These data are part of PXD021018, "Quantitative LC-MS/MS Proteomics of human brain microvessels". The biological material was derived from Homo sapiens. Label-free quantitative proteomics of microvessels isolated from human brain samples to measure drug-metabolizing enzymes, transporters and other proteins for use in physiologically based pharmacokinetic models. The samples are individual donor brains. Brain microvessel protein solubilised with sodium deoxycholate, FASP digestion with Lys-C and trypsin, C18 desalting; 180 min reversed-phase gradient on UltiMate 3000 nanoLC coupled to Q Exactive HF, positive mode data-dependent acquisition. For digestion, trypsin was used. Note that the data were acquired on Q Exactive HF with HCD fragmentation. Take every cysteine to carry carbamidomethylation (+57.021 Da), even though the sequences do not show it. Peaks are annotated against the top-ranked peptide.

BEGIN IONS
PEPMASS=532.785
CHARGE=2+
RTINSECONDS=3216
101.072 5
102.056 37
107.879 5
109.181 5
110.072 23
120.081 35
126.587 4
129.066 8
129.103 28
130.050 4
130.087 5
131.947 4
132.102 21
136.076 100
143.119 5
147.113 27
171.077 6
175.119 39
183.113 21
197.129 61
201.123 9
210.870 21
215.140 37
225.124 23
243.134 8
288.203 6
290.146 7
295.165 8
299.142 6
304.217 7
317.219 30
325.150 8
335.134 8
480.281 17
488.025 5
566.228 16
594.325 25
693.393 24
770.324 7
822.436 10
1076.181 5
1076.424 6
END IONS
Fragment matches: 147.11 = y1 +K; 317.22 = y3 +GL; 480.28 = y4 +Y; 594.33 = y5 +N; 693.39 = y6 +V; 822.44 = y7 +E; 243.13 = b2 +EL; 129.10 = y1-H2O; 130.09 = y1-NH3; 225.12 = b2-H2O; 102.06 = a1; 215.14 = a2; 335.13 = internal NYG; 136.08 = imm(Y)
Best match: ELEVNYGLK
Estimated confidence: near certain, 99%
Modifications: none; Formula: C48H77N11O16; Calculated mass: 1063.5550 Da; Bond coverage: 6 of 8; Protein: Tripartite motif-containing protein 2 (TRIM2, Q9C040); Protein positions: 225-233; Protein's organism: Homo sapiens; Precursor neutral mass: 1063.555 Da; Order not fixed by the main ion series: E1-L2, G7-L8